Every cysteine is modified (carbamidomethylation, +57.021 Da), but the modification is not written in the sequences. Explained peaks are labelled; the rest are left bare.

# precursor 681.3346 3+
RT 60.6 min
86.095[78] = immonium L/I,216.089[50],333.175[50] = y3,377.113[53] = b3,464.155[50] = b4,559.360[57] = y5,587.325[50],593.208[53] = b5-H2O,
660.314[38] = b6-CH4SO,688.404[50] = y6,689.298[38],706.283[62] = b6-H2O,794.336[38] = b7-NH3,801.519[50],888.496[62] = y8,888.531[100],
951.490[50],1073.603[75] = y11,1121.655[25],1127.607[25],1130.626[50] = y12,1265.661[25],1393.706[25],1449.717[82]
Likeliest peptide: DNM[+15.9949]SFISTGGGASLELLEGK
ID confidence: 0.90
Molecular formula: C86H140N22O33S | Error: +7.1 ppm | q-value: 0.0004 | Precursor neutral mass: 2040.982 Da

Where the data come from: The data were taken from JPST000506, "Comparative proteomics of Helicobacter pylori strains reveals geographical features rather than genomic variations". Experimental condition: organism: Helicobacter pylori. Digestion of the proteins employed trypsin.